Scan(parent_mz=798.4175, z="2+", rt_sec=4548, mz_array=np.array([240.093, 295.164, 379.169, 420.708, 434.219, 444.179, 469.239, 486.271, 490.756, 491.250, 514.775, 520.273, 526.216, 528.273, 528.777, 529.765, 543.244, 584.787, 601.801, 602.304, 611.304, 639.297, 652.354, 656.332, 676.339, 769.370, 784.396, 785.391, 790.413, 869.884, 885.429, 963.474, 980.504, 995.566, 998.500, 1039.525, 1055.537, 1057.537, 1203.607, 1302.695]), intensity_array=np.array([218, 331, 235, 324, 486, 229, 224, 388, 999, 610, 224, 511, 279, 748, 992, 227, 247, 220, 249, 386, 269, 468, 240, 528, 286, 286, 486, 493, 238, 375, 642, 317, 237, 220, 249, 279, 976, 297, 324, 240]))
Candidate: QQGTQLQTIGFVLY
Estimated probability: 90%
Modified residues: none | Elemental formula: C73H114N18O22 | Monoisotopic mass: 1594.8355 Da | Matched intensity: 30% | Bond coverage: 7 of 13 | Order taken from the database: Q1-Q5, F11-V12, L13-Y14
Marked peaks: 240.093 = b2-NH3 | 295.164 = y2 | 526.216 = b5-NH3 | 543.244 = b5 | 639.297 = b6-NH3 | 656.332 = b6 | 784.396 = b7 | 885.429 = b8 | 980.504 = b9-H2O | 998.500 = b9 | 1055.537 = b10

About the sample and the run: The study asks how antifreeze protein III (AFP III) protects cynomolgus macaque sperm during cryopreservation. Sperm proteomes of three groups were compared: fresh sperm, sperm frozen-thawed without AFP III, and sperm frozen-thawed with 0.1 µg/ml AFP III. Sample conditions: organism: Macaca fascicularis; material: sperm. Digest: trypsin. The measurements were made on timsTOF Pro.